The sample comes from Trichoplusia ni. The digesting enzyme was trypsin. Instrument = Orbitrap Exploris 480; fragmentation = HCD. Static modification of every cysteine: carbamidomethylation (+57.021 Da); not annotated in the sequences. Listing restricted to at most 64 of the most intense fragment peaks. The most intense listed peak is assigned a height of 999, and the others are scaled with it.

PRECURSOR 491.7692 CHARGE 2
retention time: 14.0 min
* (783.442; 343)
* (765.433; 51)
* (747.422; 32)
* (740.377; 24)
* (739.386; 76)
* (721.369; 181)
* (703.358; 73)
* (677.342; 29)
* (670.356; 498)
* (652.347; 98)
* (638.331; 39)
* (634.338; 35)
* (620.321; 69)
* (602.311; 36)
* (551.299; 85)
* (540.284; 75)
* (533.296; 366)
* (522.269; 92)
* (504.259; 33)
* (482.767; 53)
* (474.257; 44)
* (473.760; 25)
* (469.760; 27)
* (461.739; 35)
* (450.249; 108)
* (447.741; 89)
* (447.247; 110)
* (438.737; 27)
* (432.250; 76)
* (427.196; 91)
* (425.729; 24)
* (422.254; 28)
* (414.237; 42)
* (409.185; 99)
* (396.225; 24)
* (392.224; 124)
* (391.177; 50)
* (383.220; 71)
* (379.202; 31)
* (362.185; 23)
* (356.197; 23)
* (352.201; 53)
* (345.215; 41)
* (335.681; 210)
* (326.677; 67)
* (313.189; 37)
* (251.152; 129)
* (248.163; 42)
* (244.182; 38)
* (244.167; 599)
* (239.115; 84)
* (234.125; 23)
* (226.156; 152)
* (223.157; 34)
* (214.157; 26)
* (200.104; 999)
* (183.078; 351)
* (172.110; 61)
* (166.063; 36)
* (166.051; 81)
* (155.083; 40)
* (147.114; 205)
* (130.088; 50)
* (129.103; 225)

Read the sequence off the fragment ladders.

The precursor has m/z 491.7692 and charge 2+, which gives a neutral mass of 981.524 Da.

y series | from C-terminus | start H2O + H+ (19.018):
y1 147.114: +128.096 = K
y2 244.167: +97.053 = P
y3 345.215: +101.048 = T
y4 432.250: +87.035 = S
y5 533.296: +101.046 = T
y6 670.356: +137.060 = H
y7 783.442: +113.086 = L/I
Gap between the last y ion and the whole peptide (MH+): 199.09 = perhaps A + Q (order unknown)

We read the b series from the N-terminus, starting from a proton (1.007):
b2 200.104: +199.097 = perhaps A + Q (order unknown)
b3 313.189: +113.085 = L/I
b4 450.249: +137.060 = H
b5 551.299: +101.050 = T
b6 638.331: +87.032 = S
b7 739.386: +101.055 = T
Gap from the last b ion to MH+ - H2O: 225.13 = perhaps K + P (order unknown)

These steps get as far as [199.097]LHTSTPK, leaving the gaps open. Read L as L or I.

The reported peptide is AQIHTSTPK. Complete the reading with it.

Gap 199.097 -> AQ (199.096)
The whole peptide comes to 981.524 Da, against 981.524 measured.

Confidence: confident
What each peak is:
200.10 → b2
244.17 → y2
670.36 → y6
533.30 → y5
183.08 → b2-17
783.44 → y7
129.10 → y1-18
335.68 → y6^2+
147.11 → y1
721.37 → b7-18
226.16 → y2-18
251.15 → internal IH
392.22 → y7^2+
447.25 → y8-18^2+
450.25 → b4
652.35 → y6-18
427.20 → internal HTST
447.74 → y8-17^2+
551.30 → b5
239.12 → internal HT
432.25 → y4
739.39 → b7
383.22 → y7-18^2+
620.32 → b6-18
326.68 → y6-18^2+
172.11 → a2
352.20 → internal IHT
482.77 → p-18^2+
765.43 → y7-18
130.09 → y1-17
414.24 → y4-18
345.22 → y3
638.33 → b6
313.19 → b3
223.16 → internal IH-28
422.25 → a4